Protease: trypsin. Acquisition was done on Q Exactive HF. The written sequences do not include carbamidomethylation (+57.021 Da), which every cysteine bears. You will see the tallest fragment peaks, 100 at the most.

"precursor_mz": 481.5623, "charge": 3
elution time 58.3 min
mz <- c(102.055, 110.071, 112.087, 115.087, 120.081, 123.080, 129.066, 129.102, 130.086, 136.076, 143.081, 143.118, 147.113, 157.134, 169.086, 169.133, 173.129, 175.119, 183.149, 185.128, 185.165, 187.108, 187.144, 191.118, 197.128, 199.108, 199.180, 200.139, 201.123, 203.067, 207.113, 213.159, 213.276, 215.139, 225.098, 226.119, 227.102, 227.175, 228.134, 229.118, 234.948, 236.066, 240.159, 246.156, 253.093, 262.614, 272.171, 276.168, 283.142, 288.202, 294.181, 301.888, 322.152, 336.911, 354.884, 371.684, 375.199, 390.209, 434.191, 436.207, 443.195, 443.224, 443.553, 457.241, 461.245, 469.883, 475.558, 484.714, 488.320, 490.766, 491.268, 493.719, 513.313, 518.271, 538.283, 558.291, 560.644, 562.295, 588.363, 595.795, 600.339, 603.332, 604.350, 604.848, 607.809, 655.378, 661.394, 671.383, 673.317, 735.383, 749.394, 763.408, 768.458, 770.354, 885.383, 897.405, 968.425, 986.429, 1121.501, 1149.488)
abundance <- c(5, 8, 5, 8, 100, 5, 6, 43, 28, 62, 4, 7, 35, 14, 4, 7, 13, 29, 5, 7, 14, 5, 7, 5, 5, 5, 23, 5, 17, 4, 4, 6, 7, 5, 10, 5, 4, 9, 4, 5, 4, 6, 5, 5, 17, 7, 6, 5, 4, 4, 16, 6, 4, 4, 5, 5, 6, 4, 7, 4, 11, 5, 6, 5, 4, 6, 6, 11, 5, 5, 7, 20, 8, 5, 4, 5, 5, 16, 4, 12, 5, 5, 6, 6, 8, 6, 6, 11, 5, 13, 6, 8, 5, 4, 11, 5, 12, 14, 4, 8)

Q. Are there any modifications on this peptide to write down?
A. Negative.

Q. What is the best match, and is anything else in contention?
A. DHDRFVDTYFK
Est. probability: 99%

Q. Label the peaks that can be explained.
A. {"y1": 147.113, "y2": 294.181, "y3": 457.241, "y4": 558.291, "y5": 673.317, "y8++": 538.283, "y9++": 595.795, "b2": 253.093, "b4++": 262.614, "b6": 770.354, "b7": 885.383, "b7++": 443.195, "b8": 986.429, "b8++": 493.719, "b9": 1149.488, "y1-H2O": 129.102, "y1-NH3": 130.086, "y2-H2O": 276.168, "b7-H2O++": 434.191, "b8-H2O": 968.425, "b8-H2O++": 484.714, "a2": 225.098, "a9": 1121.501, "precursor-H2O+++": 475.558, "internal-DRFV": 518.271, "Imm-H": 110.071, "Imm-R-NH3": 112.087, "Imm-F": 120.081, "Imm-Y": 136.076}